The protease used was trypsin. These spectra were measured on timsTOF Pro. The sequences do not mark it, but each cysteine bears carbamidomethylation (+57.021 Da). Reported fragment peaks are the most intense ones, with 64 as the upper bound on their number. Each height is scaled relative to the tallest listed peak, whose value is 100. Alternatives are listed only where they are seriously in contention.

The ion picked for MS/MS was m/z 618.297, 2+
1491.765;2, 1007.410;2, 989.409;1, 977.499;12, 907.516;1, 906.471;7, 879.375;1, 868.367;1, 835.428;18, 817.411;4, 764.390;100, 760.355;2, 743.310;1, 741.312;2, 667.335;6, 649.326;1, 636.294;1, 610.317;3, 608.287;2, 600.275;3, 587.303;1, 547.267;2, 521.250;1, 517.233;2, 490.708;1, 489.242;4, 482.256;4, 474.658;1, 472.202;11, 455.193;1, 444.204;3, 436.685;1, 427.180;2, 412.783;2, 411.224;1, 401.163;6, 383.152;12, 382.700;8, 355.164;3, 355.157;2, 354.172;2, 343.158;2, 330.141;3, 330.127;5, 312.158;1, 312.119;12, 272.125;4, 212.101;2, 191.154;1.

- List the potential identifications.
  EEAAAPGGAAYTK (confidence 99%)

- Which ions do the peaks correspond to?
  [(212.101, "int PGG"), (312.119, "b3-H2O"), (330.127, "b3"), (343.158, "int EAAA"), (354.172, "int PGGAA"), (382.700, "y8^2"), (383.152, "b4-H2O"), (401.163, "b4"), (411.224, "y3"), (444.204, "a5"), (472.202, "b5"), (482.256, "y4"), (610.317, "y6"), (649.326, "y7-H2O"), (667.335, "y7"), (764.390, "y8"), (817.411, "y9-H2O"), (835.428, "y9"), (906.471, "y10"), (977.499, "y11")]

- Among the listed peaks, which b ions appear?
  b3, b4 and b5.